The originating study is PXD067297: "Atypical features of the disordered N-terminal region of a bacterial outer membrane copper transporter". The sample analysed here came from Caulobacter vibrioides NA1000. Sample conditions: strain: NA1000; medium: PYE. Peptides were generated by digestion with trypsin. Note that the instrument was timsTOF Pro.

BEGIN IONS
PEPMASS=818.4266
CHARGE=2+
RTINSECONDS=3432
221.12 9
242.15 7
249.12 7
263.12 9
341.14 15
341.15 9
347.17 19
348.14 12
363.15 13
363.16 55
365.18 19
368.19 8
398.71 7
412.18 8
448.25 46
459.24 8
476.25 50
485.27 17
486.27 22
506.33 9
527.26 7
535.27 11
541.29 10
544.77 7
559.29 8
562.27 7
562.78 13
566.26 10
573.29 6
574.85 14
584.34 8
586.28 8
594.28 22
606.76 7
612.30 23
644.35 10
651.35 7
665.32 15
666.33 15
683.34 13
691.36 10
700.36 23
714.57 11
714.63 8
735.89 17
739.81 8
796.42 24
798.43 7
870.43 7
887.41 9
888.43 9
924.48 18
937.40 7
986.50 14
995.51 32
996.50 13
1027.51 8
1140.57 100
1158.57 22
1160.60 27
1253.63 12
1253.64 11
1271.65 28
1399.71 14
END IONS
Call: TFNIPAGDAVTALQAF, almost certain, 99%
Modifications: none; Theoretical neutral mass: 1634.8304 Da; Intensity explained: 43%; Cleavages seen: 9 of 15; Source protein: TonB-dependent outer membrane receptor (CCNA_01034, A0A0H3C8G9); Protein positions: 35-50; Observed mass: 1634.839 Da; Order not fixed by the main ion series: T1-F2, A6-A9, T11-A12, A15-F16
Annotated peaks: 221.12 = a2, 249.12 = b2, 363.16 = b3, 365.18 = y3, 412.18 = PAGDA internal, 448.25 = a4, 476.25 = b4, 573.29 = b5, 683.34 = b7-18, 887.41 = b9, 986.50 = b10, 1140.57 = b12-18, 1158.57 = b12, 1160.60 = y12, 1253.64 = b13-18, 1271.65 = b13, 1399.71 = b14